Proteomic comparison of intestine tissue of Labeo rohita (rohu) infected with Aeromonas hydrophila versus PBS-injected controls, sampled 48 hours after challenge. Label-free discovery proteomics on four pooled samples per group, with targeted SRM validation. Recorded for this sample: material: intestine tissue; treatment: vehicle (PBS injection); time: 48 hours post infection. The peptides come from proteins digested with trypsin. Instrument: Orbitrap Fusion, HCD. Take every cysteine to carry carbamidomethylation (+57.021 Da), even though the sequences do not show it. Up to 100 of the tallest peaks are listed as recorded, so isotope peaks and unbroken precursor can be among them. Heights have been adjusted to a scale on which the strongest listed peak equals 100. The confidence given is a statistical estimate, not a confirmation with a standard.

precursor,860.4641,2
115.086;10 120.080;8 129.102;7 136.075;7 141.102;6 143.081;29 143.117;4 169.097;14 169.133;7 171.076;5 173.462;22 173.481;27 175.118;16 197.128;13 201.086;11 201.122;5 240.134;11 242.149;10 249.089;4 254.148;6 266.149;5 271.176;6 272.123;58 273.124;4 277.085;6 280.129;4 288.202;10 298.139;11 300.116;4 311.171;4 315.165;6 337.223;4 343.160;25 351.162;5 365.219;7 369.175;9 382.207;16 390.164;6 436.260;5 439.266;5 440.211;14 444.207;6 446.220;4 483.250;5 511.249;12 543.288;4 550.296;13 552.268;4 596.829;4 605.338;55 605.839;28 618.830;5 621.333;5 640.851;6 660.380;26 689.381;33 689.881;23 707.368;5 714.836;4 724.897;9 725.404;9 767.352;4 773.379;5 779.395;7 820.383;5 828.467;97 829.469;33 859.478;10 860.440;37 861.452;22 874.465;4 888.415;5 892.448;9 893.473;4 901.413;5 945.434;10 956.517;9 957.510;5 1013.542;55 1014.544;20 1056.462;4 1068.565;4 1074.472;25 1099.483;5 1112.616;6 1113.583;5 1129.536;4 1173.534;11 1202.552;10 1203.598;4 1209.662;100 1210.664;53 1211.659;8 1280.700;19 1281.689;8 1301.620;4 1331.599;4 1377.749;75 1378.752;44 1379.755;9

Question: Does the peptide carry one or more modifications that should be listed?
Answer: No, none to report.

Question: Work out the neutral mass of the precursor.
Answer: With 1.00728 as the proton mass, (m/z − 1.00728) × 2 = 1718.914 Da.

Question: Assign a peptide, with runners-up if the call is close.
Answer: AAEAPAPVGQPAPGAFLR
Chance of being right: 99%
Runners-up: -

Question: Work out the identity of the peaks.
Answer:
175.12: y1
288.20: y2
660.38: y6
828.47: y8
956.52: y9
1013.54: y10
1112.62: y11
1209.66: y12
605.34: y12++
1280.70: y13
640.85: y13++
1377.75: y14
689.38: y14++
724.90: y15++
143.08: b2
272.12: b3
343.16: b4
440.21: b5
511.25: b6
707.37: b8
892.45: b10
271.18: y2-NH3
596.83: y12-NH3++
115.09: a2
315.17: a4
483.25: a6
141.10: int AP-CO
169.10: int AP
169.13: int PV-CO
197.13: int PV
201.09: int AE
240.13: int APA
254.15: int PVG
266.15: int PAP
280.13: int EAP-H2O
298.14: int EAP
365.22: int PAPV
369.18: int AEAP
382.21: int PVGQ
550.30: int PAPVGQ
120.08: imm F
273.12: b3 isotope
605.84: y12++ isotope
689.88: y14++ isotope
725.40: y15++ isotope
829.47: y8 isotope
1014.54: y10 isotope
1210.66: y12 isotope
1211.66: y12 2nd isotope
1378.75: y14 isotope
1379.76: y14 2nd isotope

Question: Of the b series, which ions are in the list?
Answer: b2, b3, b4, b5, b6, b8 and b10.